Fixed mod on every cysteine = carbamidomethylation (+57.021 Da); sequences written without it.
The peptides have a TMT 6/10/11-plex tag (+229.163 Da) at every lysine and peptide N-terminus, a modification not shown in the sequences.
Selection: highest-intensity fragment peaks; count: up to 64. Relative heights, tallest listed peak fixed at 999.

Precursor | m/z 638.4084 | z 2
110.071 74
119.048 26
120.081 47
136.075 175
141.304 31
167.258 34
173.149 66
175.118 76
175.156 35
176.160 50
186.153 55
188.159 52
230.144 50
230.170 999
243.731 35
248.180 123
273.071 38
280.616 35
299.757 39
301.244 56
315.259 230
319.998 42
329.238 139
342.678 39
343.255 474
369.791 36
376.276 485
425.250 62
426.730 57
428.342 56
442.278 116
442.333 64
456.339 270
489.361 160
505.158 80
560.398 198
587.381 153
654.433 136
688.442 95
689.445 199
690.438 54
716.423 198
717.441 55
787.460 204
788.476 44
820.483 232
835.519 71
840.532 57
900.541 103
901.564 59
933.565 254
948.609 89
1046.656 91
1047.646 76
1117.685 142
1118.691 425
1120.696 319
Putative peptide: LLMEAIK (favoured, 80%); else LLMEALK (outside chance, 15%)
Measured neutral mass: 1274.802 Da
Fragment assignments, taking the likeliest candidate:
230.170 → intact tag
315.259 → a1
343.255 → b1
376.276 → y1
428.342 → a2
456.339 → b2
489.361 → y2
560.398 → y3
587.381 → b3
689.445 → y4
716.423 → b4
787.460 → b5
820.483 → y5
900.541 → b6
933.565 → y6

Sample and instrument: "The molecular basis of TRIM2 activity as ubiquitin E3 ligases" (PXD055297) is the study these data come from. The study's record names Homo sapiens and Mus musculus. Sample details: method: TMT isobaric labelling, high pH reversed-phase fractionation, nanoLC-MS/MS DDA; fraction: fraction 7. Proteolysis: trypsin. MS2 fragmentation method: HCD.